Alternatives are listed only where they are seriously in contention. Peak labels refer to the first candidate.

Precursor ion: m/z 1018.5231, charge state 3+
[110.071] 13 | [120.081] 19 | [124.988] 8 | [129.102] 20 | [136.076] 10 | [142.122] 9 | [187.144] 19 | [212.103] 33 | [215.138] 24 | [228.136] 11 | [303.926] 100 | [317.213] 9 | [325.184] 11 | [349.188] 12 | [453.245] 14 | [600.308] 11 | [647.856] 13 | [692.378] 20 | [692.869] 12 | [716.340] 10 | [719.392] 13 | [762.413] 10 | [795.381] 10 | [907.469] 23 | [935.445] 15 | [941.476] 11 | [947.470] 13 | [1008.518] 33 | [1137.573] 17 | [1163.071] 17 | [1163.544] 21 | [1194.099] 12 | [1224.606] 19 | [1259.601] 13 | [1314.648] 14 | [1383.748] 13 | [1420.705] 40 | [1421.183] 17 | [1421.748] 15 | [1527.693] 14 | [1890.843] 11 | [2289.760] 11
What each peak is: 317.213 (y(3) +GLK); 719.392 (y(7)); 907.469 (y(9) +TS); 1008.518 (y(10) +T); 1137.573 (y(11) +E); 1224.606 (y(12) +S); 1527.693 (y(15) +AMT); 1194.099 (y(22)++); 1314.648 (y(24)++ +LQ); 215.138 (b(2) +LT); 129.102 (y(1)-H2O); 187.144 (a(2)); 325.184 (PNL internal); 453.245 (PNLQ internal); 110.071 (Imm-H); 120.081 (Imm-F); 136.076 (Imm-Y)
Best hit: LTPNLQYFVLHSIAMTSETTSSTVDGLK
Probability: 90%
Alternative assignments: none close
Modifications: none
Formula: C135H217N33O45S
Bond coverage: 10 of 27
From protein: Rab proteins geranylgeranyltransferase component A 1 (Chm, Q9QXG2)
Order not fixed by the main ion series: L1-T2, P3-N4, L5-Q6, Y7-I13, A14-T16, T20-S21, S22-D25, G26-K28

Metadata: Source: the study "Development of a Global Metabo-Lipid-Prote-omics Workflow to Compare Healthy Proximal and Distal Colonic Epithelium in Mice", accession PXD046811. Species of origin: Mus musculus. Protease for the digest: trypsin. Fragmentation by HCD; spectra measured on Q Exactive HF-X.